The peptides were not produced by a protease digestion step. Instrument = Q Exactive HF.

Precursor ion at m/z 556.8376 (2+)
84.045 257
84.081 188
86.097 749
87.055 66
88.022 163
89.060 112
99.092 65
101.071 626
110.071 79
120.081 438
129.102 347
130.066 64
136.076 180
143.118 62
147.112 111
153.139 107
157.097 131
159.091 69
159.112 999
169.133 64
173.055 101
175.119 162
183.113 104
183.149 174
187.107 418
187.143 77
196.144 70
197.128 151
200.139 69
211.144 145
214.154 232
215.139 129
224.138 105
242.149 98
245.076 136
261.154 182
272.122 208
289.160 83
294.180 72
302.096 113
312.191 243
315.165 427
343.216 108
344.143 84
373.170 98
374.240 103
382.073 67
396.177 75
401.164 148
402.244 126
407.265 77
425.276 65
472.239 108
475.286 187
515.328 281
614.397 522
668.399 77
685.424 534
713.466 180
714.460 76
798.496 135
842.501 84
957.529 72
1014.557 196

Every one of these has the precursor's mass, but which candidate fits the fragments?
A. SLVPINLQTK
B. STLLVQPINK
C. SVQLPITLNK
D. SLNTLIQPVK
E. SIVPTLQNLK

Best fit: C
Compare the matched b and y ions: 1 for A, 3 for B, 9 for C, 3 for D and 2 for E.

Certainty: 99%
Fragment matches: 84.045 is imm. Q-NH3; 84.081 is imm. K-NH3; 86.097 is imm. L/I; 87.055 is imm. N; 101.071 is imm. Q; 129.102 is y1-H2O+; 147.112 is y1+; 159.112 is a2+; 187.107 is b2+; 261.154 is y2+; 294.180 is int. PIT-H2O; 312.191 is int. PIT; 315.165 is b3+; 343.216 is y6++; 374.240 is y3+; 425.276 is int. LPIT; 475.286 is y4+; 668.399 is y6-NH3+; 685.424 is y6+; 798.496 is y7+